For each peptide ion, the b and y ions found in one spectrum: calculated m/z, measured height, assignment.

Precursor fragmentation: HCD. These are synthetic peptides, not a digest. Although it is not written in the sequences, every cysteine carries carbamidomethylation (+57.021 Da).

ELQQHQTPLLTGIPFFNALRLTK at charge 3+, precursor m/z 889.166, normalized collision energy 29
147.113 5 y1
248.160 2 y2
361.245 2 y3
371.193 2 b3
408.259 2 y7++
481.738 3 b8++
517.346 3 y4
538.280 11 b9++
594.822 9 b10++
603.853 77 y10++
630.430 2 y5
645.346 11 b11++
660.395 2 y11++
673.857 13 b12++
688.906 3 y12++
701.467 3 y6
739.430 3 y13++
764.369 6 b6
778.925 2 b14++
815.510 6 y7
865.416 18 b7
901.040 3 y16++
951.564 5 y17++
962.578 11 y8
1015.594 4 y18++
1075.553 12 b9
1084.123 5 y19++
1109.647 8 y9
1188.637 7 b10
1206.699 100 y10
1209.668 2 b21++
1289.685 2 b11
1346.706 16 b12
1376.805 6 y12
1459.790 15 b13
1477.853 3 y13

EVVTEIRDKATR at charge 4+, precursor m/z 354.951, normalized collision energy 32
175.119 34 y1
276.167 7 y2
347.204 16 y3
363.872 7 y9+++
373.717 7 y6++
430.259 74 y7++
475.299 14 y4
494.780 54 y8++
545.304 100 y9++
590.326 8 y5

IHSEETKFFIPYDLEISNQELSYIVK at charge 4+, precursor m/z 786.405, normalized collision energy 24
147.113 22 y1
246.181 26 y2
251.150 22 b2
359.265 9 y3
490.277 9 y8++
522.329 13 y4
547.298 9 y9++
560.277 9 b9++
574.291 4 b14+++
590.814 9 y10++
596.267 9 b5
609.361 30 y5
616.819 57 b10++
647.356 13 y11++
684.010 4 b17+++
697.315 9 b6
722.445 43 y6
746.877 9 b12++
764.711 17 b19+++
804.391 65 b13++
807.725 9 b20+++
825.410 4 b7
851.487 52 y7
860.933 30 b14++
925.454 100 b15++
955.991 4 y16++
979.546 26 y8
981.996 26 b16++
1025.512 13 b17++
1082.533 4 b18++
1093.589 26 y9
1119.547 9 b9
1180.621 35 y10
1211.084 4 b20++
1232.631 35 b10
1293.705 9 y11

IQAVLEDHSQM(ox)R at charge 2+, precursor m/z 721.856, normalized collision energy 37
175.119 13 y1
242.150 100 b2
313.187 84 b3
322.154 3 y2
395.169 3 y6++
412.255 11 b4
516.232 7 y8++
537.245 8 y4
601.285 3 y10++
665.314 5 y11++
674.304 24 y5
789.331 12 y6
918.373 15 y7
1031.458 18 y8
1130.526 8 y9
1201.563 12 y10

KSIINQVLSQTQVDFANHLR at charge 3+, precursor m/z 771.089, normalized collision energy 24
600.810 25 y10++
606.851 50 b11++
708.355 25 y12++
757.410 25 y6
783.472 25 b7
872.437 100 y7
896.556 50 b8
935.482 25 y16++
971.506 75 y8
1092.082 25 y19++
1099.564 25 y9